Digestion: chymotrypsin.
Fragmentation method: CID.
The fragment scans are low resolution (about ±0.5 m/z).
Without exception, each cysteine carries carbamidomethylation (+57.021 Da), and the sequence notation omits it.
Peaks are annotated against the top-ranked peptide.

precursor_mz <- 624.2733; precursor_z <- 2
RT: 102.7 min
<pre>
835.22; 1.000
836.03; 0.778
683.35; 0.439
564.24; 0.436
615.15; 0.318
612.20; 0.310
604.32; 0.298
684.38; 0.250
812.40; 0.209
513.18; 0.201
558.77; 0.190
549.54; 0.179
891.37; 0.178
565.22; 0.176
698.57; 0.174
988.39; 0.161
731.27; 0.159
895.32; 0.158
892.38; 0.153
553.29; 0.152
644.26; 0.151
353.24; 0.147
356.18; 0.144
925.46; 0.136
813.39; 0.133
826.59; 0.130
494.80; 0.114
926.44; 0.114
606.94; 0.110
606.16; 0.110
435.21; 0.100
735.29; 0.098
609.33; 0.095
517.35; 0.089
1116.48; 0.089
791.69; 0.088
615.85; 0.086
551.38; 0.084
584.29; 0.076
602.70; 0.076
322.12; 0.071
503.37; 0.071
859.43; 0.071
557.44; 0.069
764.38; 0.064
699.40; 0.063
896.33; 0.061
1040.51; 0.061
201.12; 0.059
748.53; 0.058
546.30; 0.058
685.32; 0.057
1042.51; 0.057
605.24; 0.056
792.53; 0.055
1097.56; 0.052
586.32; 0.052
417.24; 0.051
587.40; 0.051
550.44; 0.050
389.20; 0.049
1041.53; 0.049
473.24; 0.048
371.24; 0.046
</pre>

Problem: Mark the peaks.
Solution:
  389.20 y_3
  517.35 y_4
  604.32 y_5
  735.29 y_6
  895.32 y_7
  353.24 b_3
  513.18 b_4
  644.26 b_5
  731.27 b_6
  859.43 b_7
  988.39 b_8
  1116.48 b_9
  371.24 y_3-H2O
  586.32 y_5-H2O
  615.15 precursor-H2O(2+)
  605.24 y_5 iso1
  896.33 y_7 iso1

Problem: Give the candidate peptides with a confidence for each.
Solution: [Gln->pyro-Glu]-QLQCMSQEQL
ID confidence: 0.99
Competing matches: n/a